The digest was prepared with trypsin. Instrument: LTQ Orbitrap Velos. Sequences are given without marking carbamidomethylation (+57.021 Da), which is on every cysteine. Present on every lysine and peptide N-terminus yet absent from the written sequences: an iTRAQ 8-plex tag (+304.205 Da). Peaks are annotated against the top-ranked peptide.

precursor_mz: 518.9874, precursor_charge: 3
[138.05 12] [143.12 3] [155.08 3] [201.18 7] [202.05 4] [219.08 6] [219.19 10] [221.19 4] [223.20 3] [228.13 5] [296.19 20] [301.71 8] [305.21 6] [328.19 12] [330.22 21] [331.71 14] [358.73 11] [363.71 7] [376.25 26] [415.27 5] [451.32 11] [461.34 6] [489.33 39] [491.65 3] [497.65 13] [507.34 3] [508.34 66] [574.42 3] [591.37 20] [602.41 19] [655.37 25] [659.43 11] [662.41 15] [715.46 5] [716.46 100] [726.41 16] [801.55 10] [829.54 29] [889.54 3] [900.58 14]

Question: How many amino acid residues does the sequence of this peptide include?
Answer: It has 10 residues.

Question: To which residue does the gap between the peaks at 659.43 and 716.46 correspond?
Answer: The gap is 57.03, which matches glycine (G), residue mass 57.02.

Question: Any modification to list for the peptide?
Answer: Yes, this peptide has oxidation on M8.

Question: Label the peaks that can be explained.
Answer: 451.32: y1, 508.34: y2, 655.37: y3, 328.19: y3(2+), 726.41: y4, 363.71: y4(2+), 376.25: b1, 489.33: b2, 602.41: b3, 659.43: b4, 716.46: b5, 829.54: b6, 900.58: b7, 591.37: y3-CH4SO, 296.19: y3-CH4SO(2+), 662.41: y4-CH4SO, 331.71: y4-CH4SO(2+), 889.54: y7-CH4SO, 461.34: a2, 574.42: a3, 801.55: a6, 497.65: p-CH4SO(3+), 219.08: int. AM(+15.99), 228.13: int. LGG, 305.21: cleaved tag

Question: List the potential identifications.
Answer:
* ALLGGLAM(+15.99)GK, probability 0.99

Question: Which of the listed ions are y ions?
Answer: y1, y2, y3 and y4.

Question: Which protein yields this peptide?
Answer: Uncharacterized protein (PTTT1_LOCUS14622, A0A8J9X2I6), residues 192 to 201.